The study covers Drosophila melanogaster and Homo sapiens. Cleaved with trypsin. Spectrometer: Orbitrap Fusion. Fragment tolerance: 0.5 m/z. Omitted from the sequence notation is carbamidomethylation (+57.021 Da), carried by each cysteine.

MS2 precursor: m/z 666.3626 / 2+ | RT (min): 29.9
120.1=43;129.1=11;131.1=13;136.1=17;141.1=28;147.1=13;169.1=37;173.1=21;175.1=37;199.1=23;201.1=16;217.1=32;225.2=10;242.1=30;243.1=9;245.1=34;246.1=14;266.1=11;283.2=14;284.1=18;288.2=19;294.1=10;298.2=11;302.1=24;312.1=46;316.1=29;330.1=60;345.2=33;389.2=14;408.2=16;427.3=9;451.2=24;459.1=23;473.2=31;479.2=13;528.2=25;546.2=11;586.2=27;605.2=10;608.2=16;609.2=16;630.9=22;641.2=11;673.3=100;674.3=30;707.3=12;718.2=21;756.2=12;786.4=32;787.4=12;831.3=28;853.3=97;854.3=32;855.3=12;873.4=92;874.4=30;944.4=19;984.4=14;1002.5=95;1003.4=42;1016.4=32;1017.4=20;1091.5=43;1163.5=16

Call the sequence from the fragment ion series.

The 2+ precursor at m/z 666.3626 corresponds to a neutral mass of 1330.711 Da.

y ladder as read from the C-terminus, with water plus a proton (19.018) as the base:
y1 175.1: +156.1 = R
y2 288.2: +113.1 = L/I
y3 345.2: +57.0 = G
y4 473.2: +128.0 = K/Q
y5 586.2: +113.0 = L/I
y6 673.3: +87.1 = S
y7 786.4: +113.1 = L/I
y8 873.4: +87.0 = S
y9 1002.5: +129.1 = E
Mass difference, last y ion to MH+: 329.2 = an unresolved gap

We read the b series from the N-terminus, starting from a proton (1.007):
b2 217.1: +216.1 = a gap that could be D + T, or E + S
b3 330.1: +113.0 = L/I
b4 459.1: +129.0 = E
b5 546.2: +87.1 = S

From these steps alone: <gap 216.1>LESLSL(K/Q)GLR. Leu and Ile weigh the same, so both are written L.

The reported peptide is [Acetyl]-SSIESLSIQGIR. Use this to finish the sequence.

[Acetyl]-SS weighs 216.075, for the gap of 216.1.
Peptide mass: 1330.709 Da (calculated).

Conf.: 99%
Fragment assignments:
y1: 175.1
b2-H2O: 199.1
b2: 217.1
y2: 288.2
a3: 302.1
b3-H2O: 312.1
b3: 330.1
y3: 345.2
b4: 459.1
y4: 473.2
b5-H2O: 528.2
b5: 546.2
y5: 586.2
b6-H2O: 641.2
y6: 673.3
y6+i: 674.3
y7: 786.4
y7+i: 787.4
y8: 873.4
y8+i: 874.4
y9: 1002.5
y9+i: 1003.4